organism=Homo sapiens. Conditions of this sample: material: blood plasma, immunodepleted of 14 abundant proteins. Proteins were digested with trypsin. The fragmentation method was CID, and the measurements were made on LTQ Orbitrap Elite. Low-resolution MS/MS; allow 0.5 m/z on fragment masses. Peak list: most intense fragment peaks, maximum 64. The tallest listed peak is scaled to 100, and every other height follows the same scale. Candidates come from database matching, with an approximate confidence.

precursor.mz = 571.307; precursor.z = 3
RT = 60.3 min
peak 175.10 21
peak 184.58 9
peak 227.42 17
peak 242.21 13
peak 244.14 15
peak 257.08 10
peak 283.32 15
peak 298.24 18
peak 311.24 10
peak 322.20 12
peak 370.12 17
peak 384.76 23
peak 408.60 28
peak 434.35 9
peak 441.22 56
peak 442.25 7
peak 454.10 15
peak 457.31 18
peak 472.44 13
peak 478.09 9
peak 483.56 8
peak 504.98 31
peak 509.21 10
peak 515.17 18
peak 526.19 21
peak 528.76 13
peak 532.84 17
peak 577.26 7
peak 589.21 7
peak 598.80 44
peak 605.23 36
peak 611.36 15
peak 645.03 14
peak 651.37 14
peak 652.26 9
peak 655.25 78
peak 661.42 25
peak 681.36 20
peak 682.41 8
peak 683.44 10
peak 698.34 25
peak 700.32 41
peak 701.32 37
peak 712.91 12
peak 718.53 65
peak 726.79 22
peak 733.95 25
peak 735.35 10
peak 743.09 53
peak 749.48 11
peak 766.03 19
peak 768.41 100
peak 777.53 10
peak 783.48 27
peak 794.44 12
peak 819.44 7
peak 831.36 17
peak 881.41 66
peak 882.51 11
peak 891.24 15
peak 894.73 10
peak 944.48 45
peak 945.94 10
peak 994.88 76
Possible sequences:
1. [Formyl]-C[Carbamidomethyl]KSSNLIILEEHLK, probability 80%
Ion assignments: 242.21 y2-H2O; 370.12 y9 3+; 384.76 y6 2+; 441.22 y7 2+; 526.19 y4; 577.26 a5; 605.23 b5; 611.36 y10 2+; 655.25 y5; 698.34 y12 2+; 700.32 b6-H2O; 726.79 b12 2+; 768.41 y6; 783.48 b13 2+; 831.36 b7; 881.41 y7; 882.51 y7 M+1; 944.48 b8